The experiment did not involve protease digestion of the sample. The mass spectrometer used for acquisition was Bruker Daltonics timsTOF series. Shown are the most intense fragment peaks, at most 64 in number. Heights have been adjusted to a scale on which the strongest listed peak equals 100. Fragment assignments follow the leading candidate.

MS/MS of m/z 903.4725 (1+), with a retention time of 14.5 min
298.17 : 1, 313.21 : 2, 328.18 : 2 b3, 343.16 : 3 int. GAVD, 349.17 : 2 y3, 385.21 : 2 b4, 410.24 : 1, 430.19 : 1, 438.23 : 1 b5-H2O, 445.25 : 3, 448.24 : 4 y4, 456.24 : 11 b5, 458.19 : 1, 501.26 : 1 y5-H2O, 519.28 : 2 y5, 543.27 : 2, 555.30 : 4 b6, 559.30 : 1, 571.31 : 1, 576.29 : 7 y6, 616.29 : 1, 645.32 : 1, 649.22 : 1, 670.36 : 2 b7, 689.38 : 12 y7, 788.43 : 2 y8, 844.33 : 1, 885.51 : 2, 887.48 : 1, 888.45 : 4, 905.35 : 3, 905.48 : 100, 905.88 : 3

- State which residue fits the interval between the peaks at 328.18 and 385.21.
  Measured gap 57.03 versus residue mass 57.02: a match to glycine (G).

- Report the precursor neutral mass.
  902.465 Da, found by subtracting 1.00728 from the m/z and multiplying the difference by 1.

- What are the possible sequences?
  {"DVIGAVDSK": 0.99}

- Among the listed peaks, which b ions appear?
  b3, b4, b5, b6 and b7.